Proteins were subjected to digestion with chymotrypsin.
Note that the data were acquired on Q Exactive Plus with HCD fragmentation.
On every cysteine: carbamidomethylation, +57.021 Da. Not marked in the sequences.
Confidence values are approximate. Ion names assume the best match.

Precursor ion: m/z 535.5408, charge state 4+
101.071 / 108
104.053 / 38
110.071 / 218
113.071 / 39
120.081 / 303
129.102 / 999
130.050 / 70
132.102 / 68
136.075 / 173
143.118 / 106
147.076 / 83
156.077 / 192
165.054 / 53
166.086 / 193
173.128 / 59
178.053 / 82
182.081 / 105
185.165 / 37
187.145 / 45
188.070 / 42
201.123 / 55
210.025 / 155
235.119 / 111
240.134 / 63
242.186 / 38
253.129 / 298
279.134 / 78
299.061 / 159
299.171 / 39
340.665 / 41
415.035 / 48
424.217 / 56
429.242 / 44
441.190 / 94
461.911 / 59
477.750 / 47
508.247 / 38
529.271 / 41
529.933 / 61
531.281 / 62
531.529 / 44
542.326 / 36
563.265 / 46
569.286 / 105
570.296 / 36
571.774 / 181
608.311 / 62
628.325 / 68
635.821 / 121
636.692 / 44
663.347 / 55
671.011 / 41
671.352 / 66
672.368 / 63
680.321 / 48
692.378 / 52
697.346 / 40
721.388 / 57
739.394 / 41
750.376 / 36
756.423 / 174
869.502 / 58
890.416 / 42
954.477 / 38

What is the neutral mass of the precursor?
Multiplying (m/z − 1.00728) by 4 gives a neutral mass of 2138.134 Da.

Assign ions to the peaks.
101.071 → Imm-Q
104.053 → Imm-M
110.071 → Imm-H
129.102 → b2++
156.077 → y1
173.128 → int TV-CO
201.123 → int TV
235.119 → y2-H2O
242.186 → int IK
253.129 → y2
340.665 → y6-NH3++
424.217 → y12+++
429.242 → b4
441.190 → y4
461.911 → y13+++
477.750 → y9++
531.281 → precursor-NH3++++
531.529 → precursor-NH3++++ isotope
542.326 → b5
563.265 → y11-NH3++
569.286 → y5
571.774 → y11++
628.325 → y18+++
635.821 → y12++
671.011 → y19+++
672.368 → b13++
680.321 → y6-NH3
697.346 → y6
739.394 → b7-NH3
756.423 → b7
869.502 → b8
954.477 → y9

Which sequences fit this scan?
KKGDIVDIKGMGTVQKGMPH 99%

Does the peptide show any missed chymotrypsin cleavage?
No site was missed.

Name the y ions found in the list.
y1, y2, y4, y5, y6, y9, y11, y12, y13, y18 and y19.

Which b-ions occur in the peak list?
b2, b4, b5, b7, b8 and b13.